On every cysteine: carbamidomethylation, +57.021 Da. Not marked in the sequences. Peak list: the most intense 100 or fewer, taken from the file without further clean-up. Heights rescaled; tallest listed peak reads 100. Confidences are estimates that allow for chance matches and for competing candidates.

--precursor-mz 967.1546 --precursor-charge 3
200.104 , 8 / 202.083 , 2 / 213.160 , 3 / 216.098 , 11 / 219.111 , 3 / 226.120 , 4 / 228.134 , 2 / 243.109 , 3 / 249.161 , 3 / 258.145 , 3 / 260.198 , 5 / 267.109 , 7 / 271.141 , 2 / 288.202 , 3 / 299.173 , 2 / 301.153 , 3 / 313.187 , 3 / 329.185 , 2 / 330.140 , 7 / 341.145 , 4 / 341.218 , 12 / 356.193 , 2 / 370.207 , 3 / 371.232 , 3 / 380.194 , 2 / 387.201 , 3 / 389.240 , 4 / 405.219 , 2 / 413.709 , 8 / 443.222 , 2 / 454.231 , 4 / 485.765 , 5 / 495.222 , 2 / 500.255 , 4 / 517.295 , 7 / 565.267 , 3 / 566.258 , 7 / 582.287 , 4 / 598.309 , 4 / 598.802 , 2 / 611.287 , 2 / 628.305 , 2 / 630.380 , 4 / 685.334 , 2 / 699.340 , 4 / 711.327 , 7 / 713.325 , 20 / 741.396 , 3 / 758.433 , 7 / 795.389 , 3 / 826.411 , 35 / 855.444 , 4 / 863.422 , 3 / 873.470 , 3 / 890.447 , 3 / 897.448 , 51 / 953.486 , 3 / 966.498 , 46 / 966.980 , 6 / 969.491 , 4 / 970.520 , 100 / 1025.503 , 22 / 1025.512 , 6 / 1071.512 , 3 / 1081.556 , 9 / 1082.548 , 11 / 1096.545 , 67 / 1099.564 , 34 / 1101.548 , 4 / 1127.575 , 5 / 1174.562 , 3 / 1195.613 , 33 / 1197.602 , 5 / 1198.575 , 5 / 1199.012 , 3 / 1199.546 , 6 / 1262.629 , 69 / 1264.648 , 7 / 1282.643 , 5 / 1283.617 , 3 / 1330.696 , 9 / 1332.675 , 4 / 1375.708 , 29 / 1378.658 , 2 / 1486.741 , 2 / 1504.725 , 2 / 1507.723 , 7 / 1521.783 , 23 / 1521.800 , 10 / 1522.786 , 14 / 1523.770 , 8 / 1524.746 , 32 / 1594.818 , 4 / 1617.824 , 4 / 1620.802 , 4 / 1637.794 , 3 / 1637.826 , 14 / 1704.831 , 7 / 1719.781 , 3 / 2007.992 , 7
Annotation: 200.104 is int(AQ); 202.083 is int(SN); 219.111 is int(AF); 243.109 is int(NQ); 258.145 is int(AVS); 260.198 is y2; 267.109 is b2; 271.141 is int(AQA); 299.173 is int(QAV); 301.153 is int(VSN); 313.187 is int(LAQ); 330.140 is int(SNQ); 341.145 is int(PDQ); 356.193 is int(NQL); 370.207 is int(QLQ); 371.232 is y3-H2O; 380.194 is b3; 389.240 is y3; 413.709 is b7²⁺; 443.222 is int(SNQL); 454.231 is int(PDQL); 485.765 is y8²⁺; 495.222 is b4; 517.295 is y4; 566.258 is b5; 582.287 is int(PDQLQ); 598.309 is b11²⁺; 630.380 is y5; 685.334 is a6; 711.327 is int(PDQLQE); 713.325 is b6; 758.433 is y6; 826.411 is b7; 873.470 is y7; 897.448 is b8; 953.486 is y8-NH3; 970.520 is y8; 1025.503 is b9; 1071.512 is b19²⁺; 1081.556 is y9-H2O; 1082.548 is y9-NH3; 1096.545 is b10; 1099.564 is y9; 1195.613 is b11; 1262.629 is y10; 1282.643 is b12; 1375.708 is y11; 1486.741 is y12-NH3; 1507.723 is b14-NH3; 1524.746 is b14; 1617.824 is y13; 1620.802 is b15-NH3; 1637.826 is b15; 1704.831 is y14
Top hit: HELDAFLAQAVSNQLYEPDQLQELK [99%]
Modifications: none; Elemental formula: C129H199N33O43; Theoretical neutral mass: 2898.4400 Da; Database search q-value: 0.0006; From protein: Constitutive coactivator of PPAR-gamma-like protein 2 (fam120c, E9QJ40); Protein positions: 718-742; Species: Danio rerio; Measured neutral mass: 2898.442 Da; Order taken from the database: H1-E2, N13-Q14, L24-K25

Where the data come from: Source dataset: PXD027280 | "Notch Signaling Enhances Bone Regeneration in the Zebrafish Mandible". Biological source: Danio rerio. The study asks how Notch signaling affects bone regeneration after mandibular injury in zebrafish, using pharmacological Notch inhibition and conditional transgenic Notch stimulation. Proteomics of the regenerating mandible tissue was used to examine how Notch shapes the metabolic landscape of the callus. Homogenized mandible tissue protein (200 µg) digested by FASP with LysC and trypsin, C18 desalted; nanoUPLC 180 min reversed-phase gradient on Q Exactive HF, positive ESI, Top15 data-dependent HCD. Experimental condition: material: regenerating mandible tissue. Proteins were proteolysed with trypsin. Instrument: Q Exactive HF. Note that fragments of known charge are reported as if singly charged.